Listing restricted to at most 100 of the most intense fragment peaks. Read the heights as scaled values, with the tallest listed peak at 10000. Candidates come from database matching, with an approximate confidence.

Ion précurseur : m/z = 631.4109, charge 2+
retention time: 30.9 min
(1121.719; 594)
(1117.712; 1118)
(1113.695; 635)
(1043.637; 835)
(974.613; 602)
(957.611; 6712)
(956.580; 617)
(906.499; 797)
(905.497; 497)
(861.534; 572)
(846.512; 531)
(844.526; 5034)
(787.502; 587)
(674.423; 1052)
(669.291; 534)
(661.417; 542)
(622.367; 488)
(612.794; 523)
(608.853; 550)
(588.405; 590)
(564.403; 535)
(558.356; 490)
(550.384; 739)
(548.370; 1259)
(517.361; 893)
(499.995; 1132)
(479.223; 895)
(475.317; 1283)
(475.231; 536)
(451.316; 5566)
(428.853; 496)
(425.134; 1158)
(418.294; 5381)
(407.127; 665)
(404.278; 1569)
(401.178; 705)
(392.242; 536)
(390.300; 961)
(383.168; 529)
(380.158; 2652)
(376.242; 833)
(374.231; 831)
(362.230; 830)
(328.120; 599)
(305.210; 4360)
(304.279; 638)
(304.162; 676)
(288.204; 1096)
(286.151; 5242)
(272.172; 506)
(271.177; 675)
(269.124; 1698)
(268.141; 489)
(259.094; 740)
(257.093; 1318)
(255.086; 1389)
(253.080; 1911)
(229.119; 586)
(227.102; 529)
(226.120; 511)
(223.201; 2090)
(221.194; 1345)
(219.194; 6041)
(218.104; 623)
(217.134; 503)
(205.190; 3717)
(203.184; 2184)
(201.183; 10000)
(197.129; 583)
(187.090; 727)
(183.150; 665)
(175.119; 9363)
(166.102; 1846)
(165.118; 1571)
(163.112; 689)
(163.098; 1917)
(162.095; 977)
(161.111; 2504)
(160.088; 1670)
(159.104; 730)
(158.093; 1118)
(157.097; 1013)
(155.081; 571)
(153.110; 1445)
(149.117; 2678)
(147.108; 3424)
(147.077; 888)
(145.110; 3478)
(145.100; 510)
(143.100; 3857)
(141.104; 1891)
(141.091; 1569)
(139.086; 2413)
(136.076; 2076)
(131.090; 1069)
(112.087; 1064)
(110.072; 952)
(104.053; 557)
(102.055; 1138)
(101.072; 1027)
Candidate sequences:
1. (itraq8)-IGISSVLLR (almost certain, 99%)
Molecular formula: C50[13C]7H104N15[15N]O15 | Precursor mass error: +0.0 ppm | Explained intensity: 18% | From protein: Novel acetylcholine receptor chaperone (A0A3Q1EK89) | Measured neutral mass: 1260.807 Da
Peak assignments: imm R-NH3 at 112.087, y1-NH3 at 158.093, y1 at 175.119, y2-NH3 at 271.177, y2 at 288.204, a1 at 390.300, b1 at 418.294, b2 at 475.317, b3 at 588.405, y6 at 674.423, y7 at 787.502, y8 at 844.526, b6 at 861.534, b7 at 974.613

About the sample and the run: In terms of species, the sample is from Acanthochromis polyacanthus. Sample details: material: whole brain; time: juvenile, 5 weeks old; extract: protein, tryptic peptides, SCX fractionated; mixed channels: control and elevated CO2 (short-term, long-term, inter-generational) for sensitive and tolerant parental phenotypes. enzyme=trypsin. MS used: Q Exactive HF.